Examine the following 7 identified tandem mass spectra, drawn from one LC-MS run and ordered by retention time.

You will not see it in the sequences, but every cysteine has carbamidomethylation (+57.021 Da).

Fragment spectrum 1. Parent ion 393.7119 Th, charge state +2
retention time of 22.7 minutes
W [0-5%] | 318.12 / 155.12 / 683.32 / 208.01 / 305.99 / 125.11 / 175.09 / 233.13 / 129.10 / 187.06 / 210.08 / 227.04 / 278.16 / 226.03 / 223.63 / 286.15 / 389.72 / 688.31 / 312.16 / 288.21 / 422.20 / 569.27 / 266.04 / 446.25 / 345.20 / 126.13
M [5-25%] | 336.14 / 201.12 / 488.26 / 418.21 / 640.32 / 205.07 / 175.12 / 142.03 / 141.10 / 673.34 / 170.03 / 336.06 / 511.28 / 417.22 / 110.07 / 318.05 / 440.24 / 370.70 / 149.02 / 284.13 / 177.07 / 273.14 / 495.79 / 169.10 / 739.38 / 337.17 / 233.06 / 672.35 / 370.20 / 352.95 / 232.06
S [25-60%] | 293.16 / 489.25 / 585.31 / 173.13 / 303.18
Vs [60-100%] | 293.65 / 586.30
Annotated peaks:
* 175.12 = y1+ +R
* 303.18 = y2+ +Q
* 418.21 = y3+ +N[+0.9840]
* 489.25 = y4+ +A
* 586.30 = y5+ +P
* 293.65 = y5++
* 673.34 = y6+ +S
* 337.17 = y6++
* 201.12 = b2+ +LS
* 286.15 = y2-NH3+
* 569.27 = y5-NH3+
* 173.13 = a2+
* 141.10 = internal-PA-CO
* 169.10 = internal-PA
* 284.13 = internal-PAN[+0.9840]
Leading candidate: LSPAN[+0.9840]QR
Confidence: 98%
Elemental formula: C32H55N11O12
Observed mass: 785.409 Da

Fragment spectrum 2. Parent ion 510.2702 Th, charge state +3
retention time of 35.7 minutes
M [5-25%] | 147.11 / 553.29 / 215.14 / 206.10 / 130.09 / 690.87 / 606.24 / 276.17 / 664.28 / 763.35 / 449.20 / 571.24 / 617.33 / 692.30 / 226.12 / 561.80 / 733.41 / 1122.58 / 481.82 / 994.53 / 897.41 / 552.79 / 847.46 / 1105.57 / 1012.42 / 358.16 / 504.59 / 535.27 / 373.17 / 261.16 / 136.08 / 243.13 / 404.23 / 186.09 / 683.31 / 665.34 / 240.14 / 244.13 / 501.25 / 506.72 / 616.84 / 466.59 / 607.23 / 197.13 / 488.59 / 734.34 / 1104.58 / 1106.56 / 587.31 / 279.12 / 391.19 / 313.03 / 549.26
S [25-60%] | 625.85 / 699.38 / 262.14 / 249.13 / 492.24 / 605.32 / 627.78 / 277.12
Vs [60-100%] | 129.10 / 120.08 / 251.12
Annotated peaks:
* 147.11 = y1+ +K
* 262.14 = y2+ +D
* 391.19 = y3+ +E
* 492.24 = y4+ +T
* 605.32 = y5+ +L
* 733.41 = y6+ +K
* 847.46 = y7+ +N
* 994.53 = y8+ +F
* 1122.58 = y9+ +Q
* 561.80 = y9++
* 625.85 = y10++ +K
* 699.38 = y11++ +F
* 466.59 = y11+++
* 279.12 = b2+ +MF
* 535.27 = b4+ +KQ
* 129.10 = y1-H2O+
* 130.09 = y1-NH3+
* 244.13 = y2-H2O+
* 373.17 = y3-H2O+
* 587.31 = y5-H2O+
* 1104.58 = y9-H2O+
* 552.79 = y9-H2O++
* 553.29 = y9-NH3++
* 616.84 = y10-H2O++
* 617.33 = y10-NH3++
* 690.87 = y11-NH3++
* 251.12 = a2+
* 504.59 = prec-NH3+++
* 197.13 = internal-LT-H2O
* 215.14 = internal-LT
* 276.17 = internal-FK
* 404.23 = internal-FKQ
* 120.08 = F immonium
Leading candidate: MFKQFNKLTEDK
Confidence: 99%
Elemental formula: C69H109N17O20S
Observed mass: 1527.789 Da

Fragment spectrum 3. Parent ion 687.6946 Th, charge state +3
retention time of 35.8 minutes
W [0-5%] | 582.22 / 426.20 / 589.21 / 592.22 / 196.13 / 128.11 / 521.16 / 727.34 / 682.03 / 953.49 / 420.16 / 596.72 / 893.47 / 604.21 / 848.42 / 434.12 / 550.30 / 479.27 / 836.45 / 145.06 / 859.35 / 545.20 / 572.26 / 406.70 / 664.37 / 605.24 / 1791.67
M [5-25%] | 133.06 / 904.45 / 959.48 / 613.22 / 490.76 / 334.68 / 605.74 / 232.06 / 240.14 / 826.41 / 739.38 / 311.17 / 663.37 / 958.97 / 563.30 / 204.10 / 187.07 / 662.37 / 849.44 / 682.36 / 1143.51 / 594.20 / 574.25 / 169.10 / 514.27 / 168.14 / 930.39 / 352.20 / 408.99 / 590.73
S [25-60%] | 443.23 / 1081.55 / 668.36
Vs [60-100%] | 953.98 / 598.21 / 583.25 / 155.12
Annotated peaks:
* 668.36 = y6+
* 334.68 = y6++
* 836.45 = y8+ +PA
* 893.47 = y9+ +G
* 1081.55 = y11+ +ST
* 953.49 = y19++
* 490.76 = b9++
* 352.20 = y3-NH3+
* 128.11 = a1+
Leading candidate: [+42.0106]-IVAERPGTNSTGPAPMAPPR
Confidence: 90%
Elemental formula: C88H145N27O28S
Observed mass: 2060.062 Da

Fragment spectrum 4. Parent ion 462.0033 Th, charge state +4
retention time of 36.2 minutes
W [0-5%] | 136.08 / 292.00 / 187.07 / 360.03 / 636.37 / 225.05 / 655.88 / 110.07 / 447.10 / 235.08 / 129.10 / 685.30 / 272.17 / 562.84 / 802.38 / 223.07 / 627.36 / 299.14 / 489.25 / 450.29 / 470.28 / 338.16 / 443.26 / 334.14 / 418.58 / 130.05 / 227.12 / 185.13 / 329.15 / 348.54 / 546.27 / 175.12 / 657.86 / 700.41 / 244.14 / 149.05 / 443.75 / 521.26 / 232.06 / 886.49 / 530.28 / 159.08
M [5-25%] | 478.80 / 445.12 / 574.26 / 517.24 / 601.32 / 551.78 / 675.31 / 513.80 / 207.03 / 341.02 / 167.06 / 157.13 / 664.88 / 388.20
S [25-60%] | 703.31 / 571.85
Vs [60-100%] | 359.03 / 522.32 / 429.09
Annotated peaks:
* 175.12 = y1+ +R
* 272.17 = y2+ +P
* 450.29 = y7++
* 478.80 = y8++ +G
* 522.32 = y9++ +S
* 348.54 = y9+++
* 571.85 = y10++ +V
* 636.37 = y11++ +E
* 664.88 = y12++ +G
* 244.14 = b2+ +SR
* 388.20 = b4+ +SG
* 517.24 = b5+ +E
* 574.26 = b6+ +G
* 703.31 = b7+ +E
* 802.38 = b8+ +V
* 470.28 = y8-NH3++
* 513.80 = y9-NH3++
* 562.84 = y10-H2O++
* 627.36 = y11-H2O++
* 655.88 = y12-H2O++
* 227.12 = b2-NH3+
* 685.30 = b7-H2O+
* 489.25 = a5+
* 546.27 = a6+
* 675.31 = a7+
* 159.08 = internal-GE-CO
* 187.07 = internal-GE
Leading candidate: SRSGEGEVSGLMRKVPR
Confidence: 99%
Elemental formula: C75H133N27O25S
Observed mass: 1843.984 Da

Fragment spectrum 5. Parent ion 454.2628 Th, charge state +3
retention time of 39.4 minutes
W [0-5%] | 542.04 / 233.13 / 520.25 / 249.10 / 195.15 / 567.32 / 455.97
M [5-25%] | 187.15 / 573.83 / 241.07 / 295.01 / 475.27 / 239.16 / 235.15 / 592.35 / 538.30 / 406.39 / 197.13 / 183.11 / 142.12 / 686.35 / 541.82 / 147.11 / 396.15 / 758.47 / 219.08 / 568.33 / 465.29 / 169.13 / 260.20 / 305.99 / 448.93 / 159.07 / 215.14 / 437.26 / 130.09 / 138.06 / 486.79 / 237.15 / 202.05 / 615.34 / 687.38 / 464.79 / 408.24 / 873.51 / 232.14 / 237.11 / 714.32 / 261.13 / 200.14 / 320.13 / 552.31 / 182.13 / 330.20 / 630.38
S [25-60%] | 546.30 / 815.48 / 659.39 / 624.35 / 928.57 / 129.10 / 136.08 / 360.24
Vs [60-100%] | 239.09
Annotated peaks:
* 147.11 = y1+ +K
* 360.24 = y3+ +GR
* 475.27 = y4+ +D
* 659.39 = y6+ +LA
* 330.20 = y6++
* 758.47 = y7+ +V
* 408.24 = y8++ +G
* 928.57 = y9+ +L
* 464.79 = y9++
* 538.30 = y10++ +M[+15.9949]
* 573.83 = y11++ +A
* 624.35 = y12++ +T
* 215.14 = b2+ +IT
* 546.30 = b5+ +AM[+15.9949]L
* 815.48 = b8+ +GVL
* 129.10 = y1-H2O+
* 130.09 = y1-NH3+
* 541.82 = y11-CH4SO++
* 592.35 = y12-CH4SO++
* 615.34 = y12-H2O++
* 197.13 = b2-H2O+
* 187.15 = a2+
* 320.13 = internal-TAM[+15.9949]
Leading candidate: ITAM[+15.9949]LGVLADGRK
Confidence: 99%
Elemental formula: C58H105N17O18S
Observed mass: 1359.767 Da

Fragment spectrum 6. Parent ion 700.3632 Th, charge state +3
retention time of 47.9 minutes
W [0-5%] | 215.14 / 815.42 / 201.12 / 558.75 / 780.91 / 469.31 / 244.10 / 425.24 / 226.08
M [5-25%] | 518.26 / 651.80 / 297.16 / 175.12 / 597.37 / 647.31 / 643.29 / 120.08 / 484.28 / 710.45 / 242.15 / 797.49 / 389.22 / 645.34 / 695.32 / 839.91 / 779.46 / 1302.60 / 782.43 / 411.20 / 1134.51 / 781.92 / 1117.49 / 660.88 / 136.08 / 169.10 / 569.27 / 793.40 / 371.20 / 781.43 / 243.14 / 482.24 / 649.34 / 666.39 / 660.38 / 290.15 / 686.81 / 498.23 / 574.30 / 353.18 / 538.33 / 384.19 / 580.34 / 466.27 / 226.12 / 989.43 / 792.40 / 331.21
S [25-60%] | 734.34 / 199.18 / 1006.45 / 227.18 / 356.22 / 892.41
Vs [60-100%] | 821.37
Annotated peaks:
* 175.12 = y1+ +R
* 290.15 = y2+ +D
* 389.22 = y3+ +V
* 518.26 = y4+ +E
* 647.31 = y5+ +E
* 734.34 = y6+ +S
* 821.37 = y7+ +S
* 892.41 = y8+ +A
* 1006.45 = y9+ +N
* 1134.51 = y10+ +Q
* 1302.60 = y12+ +PA
* 651.80 = y12++
* 695.32 = y13++ +S
* 227.18 = b2+ +IL
* 356.22 = b3+ +E
* 469.31 = b4+ +I
* 597.37 = b5+ +Q
* 710.45 = b6+ +L
* 797.49 = b7+ +S
* 989.43 = y9-NH3+
* 1117.49 = y10-NH3+
* 558.75 = y10-H2O++
* 643.29 = y12-NH3++
* 686.81 = y13-NH3++
* 580.34 = b5-NH3+
* 199.18 = a2+
* 169.10 = internal-PA
* 201.12 = internal-LS
* 215.14 = internal-LE-CO
* 242.15 = internal-IQ
* 243.14 = internal-LE
* 297.16 = internal-PAQ
* 353.18 = internal-EIQ-H2O
* 371.20 = internal-EIQ
* 384.19 = internal-SPAQ
* 411.20 = internal-PAQN
* 482.24 = internal-PAQNA
* 484.28 = internal-LEIQ
* 569.27 = internal-PAQNAS
Leading candidate: ILEIQLSPAQNASSEEVDR
Confidence: 99%
Elemental formula: C88H147N25O34
Observed mass: 2098.068 Da

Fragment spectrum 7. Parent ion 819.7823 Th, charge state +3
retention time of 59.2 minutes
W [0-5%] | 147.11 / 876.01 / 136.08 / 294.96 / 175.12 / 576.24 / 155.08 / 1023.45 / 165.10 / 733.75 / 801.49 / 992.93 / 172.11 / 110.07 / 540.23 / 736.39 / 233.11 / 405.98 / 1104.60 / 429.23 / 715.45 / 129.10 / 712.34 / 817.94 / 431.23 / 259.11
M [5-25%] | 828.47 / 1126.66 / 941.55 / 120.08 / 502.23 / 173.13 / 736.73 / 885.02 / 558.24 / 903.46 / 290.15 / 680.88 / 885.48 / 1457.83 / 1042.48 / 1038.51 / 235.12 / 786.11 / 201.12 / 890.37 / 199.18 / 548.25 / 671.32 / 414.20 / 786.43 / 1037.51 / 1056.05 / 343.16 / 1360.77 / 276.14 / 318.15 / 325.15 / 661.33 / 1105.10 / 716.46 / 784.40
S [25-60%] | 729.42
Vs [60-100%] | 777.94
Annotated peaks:
* 147.11 = y1+ +K
* 801.49 = y9+
* 1126.66 = y12+ +PDL
* 1360.77 = y14+ +PH
* 680.88 = y14++
* 1457.83 = y15+ +P
* 729.42 = y15++
* 777.94 = y16++ +P
* 828.47 = y17++ +T
* 885.02 = y18++ +L
* 941.55 = y19++ +L
* 259.11 = b4+
* 576.24 = b7+ +PGY
* 903.46 = b10+ +LLT
* 129.10 = y1-H2O+
* 876.01 = y18-H2O++
* 558.24 = b7-H2O+
* 671.32 = b8-H2O+
* 784.40 = b9-H2O+
* 548.25 = a7+
* 155.08 = internal-GP
* 173.13 = internal-LS-CO
* 201.12 = internal-LS
* 235.12 = internal-PH
* 318.15 = internal-PGY
* 429.23 = internal-PPPH
* 431.23 = internal-PGYL
* 110.07 = H immonium
* 136.08 = Y immonium
Leading candidate: GSGGPGYLLTPPPHPDLGAGGLLSVK
Confidence: 90%
Elemental formula: C112H177N29O33
Observed mass: 2456.325 Da

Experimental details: Sample from Homo sapiens. Protein cleavage by trypsin. Tandem mass spectra were obtained by HCD.